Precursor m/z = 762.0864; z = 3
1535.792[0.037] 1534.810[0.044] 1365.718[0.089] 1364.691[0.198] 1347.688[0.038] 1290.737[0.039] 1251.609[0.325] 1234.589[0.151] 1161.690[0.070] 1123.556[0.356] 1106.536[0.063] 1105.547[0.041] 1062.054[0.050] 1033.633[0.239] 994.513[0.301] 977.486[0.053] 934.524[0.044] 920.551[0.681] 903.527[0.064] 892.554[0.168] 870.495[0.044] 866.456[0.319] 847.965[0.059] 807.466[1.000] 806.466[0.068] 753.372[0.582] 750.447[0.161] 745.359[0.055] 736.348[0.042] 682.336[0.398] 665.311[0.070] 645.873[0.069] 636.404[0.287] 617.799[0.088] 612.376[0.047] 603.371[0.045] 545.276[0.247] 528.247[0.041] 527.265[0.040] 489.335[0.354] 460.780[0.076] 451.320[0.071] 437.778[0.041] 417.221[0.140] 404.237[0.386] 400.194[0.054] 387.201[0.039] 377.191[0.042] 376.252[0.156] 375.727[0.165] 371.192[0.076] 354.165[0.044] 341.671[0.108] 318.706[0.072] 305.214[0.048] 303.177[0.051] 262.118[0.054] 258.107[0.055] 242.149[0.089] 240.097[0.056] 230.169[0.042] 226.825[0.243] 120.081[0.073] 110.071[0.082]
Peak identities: 807.466 b5, 920.551 b6, 753.372 y6, 682.336 y5, 1123.556 y9, 489.335 b2, 1251.609 y10, 866.456 y7, 994.513 y8, 636.404 b3, 545.276 y4, 1033.633 b7, 1364.691 y11, 892.554 a6, 750.447 b4, 376.252 b1, 1234.589 y10-NH3, 417.221 y3, 341.671 y5^2+, 242.149 LQ internal, 617.799 y10-NH3^2+, 110.071 immonium H, 371.192 LQE internal, 120.081 immonium F, 665.311 y5-NH3, 1161.690 b8, 903.527 b6-NH3, 1106.536 y9-NH3, 240.097 QE-H2O internal, 258.107 QE internal, 262.118 FN internal, 400.194 y3-NH3, 977.486 y8-NH3, 303.177 y2, 305.214 intact tag, 1534.810 y13, 934.524 b14^2+, 870.495 b13^2+, 736.348 y6-NH3, 377.191 y6^2+, 1105.547 y9-H2O, 528.247 y4-NH3, 527.265 y4-H2O, 1290.737 b9, 1347.688 y11-NH3
Proposed peptide: (+304.21)-ALFNGLLQEQLAHQNQR, 0.99
Modifications: a TMTpro tag on the N-terminus
Molecular formula: C94[13C]7H163N29[15N]2O29
Monoisotopic mass: 2283.2409 Da
Matched intensity: 82%
Residues the ladder does not order: Q16-R17

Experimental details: The digesting enzyme was trypsin. What were the spectra measured on? Orbitrap Fusion Lumos.